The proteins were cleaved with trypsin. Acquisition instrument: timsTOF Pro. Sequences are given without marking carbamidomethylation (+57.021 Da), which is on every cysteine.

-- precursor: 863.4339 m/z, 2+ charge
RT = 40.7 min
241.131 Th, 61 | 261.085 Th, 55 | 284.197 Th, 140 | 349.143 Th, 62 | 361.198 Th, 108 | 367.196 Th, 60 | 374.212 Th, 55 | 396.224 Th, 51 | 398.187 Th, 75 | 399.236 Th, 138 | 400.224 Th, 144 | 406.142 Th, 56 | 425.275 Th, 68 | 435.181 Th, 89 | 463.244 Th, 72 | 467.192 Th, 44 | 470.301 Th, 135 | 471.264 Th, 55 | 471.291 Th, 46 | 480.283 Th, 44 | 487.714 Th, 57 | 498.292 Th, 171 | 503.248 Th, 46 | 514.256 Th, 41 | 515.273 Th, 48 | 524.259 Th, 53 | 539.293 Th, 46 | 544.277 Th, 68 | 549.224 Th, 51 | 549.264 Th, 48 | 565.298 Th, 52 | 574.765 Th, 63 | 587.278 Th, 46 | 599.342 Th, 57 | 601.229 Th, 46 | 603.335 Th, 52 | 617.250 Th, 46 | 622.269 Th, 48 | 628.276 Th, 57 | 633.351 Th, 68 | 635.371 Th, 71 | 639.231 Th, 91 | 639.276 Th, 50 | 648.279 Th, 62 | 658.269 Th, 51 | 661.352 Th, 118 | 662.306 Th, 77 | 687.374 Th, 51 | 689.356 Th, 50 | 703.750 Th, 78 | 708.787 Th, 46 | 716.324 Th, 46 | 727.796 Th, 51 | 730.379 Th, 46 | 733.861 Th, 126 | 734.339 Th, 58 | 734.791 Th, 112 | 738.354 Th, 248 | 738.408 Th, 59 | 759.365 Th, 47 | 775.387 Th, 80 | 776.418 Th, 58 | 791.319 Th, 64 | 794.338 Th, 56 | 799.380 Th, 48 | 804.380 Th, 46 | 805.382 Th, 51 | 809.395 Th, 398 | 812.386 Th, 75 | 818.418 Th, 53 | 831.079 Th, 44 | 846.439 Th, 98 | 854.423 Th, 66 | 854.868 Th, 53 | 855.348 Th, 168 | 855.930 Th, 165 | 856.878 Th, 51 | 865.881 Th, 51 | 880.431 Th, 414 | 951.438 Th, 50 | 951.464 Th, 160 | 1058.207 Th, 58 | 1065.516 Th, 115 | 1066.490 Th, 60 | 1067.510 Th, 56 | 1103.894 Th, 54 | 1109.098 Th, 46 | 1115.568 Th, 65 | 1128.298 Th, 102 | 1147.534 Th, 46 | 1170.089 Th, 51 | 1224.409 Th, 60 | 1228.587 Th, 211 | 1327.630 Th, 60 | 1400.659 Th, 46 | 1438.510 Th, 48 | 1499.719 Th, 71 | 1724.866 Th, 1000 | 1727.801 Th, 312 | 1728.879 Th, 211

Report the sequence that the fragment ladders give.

At charge 2+, a precursor m/z of 863.4339 gives a neutral mass of 1724.853 Da.

We read the y series from the C-terminus, starting from water plus a proton (19.018):
y2 361.198: +342.180 = possibly R + W
y3 524.259: +163.061 = Y
y5 738.354: +214.095 = possibly D + V
y6 809.395: +71.041 = A
y7 880.431: +71.036 = A
y8 951.464: +71.033 = A
y9 1065.516: +114.052 = N
y10 1228.587: +163.071 = Y
y(n) 1499.719: +271.132 = possibly D + R
Mass difference, last y ion to MH+: 226.14 = an open gap

The b-ion series, read from the N-terminus, with a start of 1.007 (one proton):
b(n) 284.197: +283.190 = an open gap
b(n) 498.292: +214.095 = possibly D + V
b(n) 661.352: +163.060 = Y
b(n) 775.387: +114.035 = N
b(n) 846.439: +71.052 = A

Across the two ladders, b 284.197 to the complement of y 1499.719: 57.05 = G

These singly charged ions give only part of the sequence: <gap 226.14>G<gap 214.095>YNAAA<gap 214.095>Y<gap 342.180>.

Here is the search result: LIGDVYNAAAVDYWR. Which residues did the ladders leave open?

- LI: calculated 226.168, observed 226.14
- DV: calculated 214.095, observed 214.095
- VD: calculated 214.095, observed 214.095
- WR: calculated 342.180, observed 342.180
Calculated mass 1724.852 Da; observed 1724.853 Da.

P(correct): 0.99
Explained peaks: 361.20 (y2 +WR); 524.26 (y3 +Y); 738.35 (y5 +VD); 809.40 (y6 +A); 880.43 (y7 +A); 951.46 (y8 +A); 1065.52 (y9 +N); 1228.59 (y10 +Y); 1327.63 (y11 +V); 1499.72 (y13 +GD); 284.20 (b3 +LIG); 498.29 (b5 +DV); 661.35 (b6 +Y); 775.39 (b7 +N); 846.44 (b8 +A); 622.27 (y4-NH3); 480.28 (b5-H2O); 854.42 (parent-H2O 2+)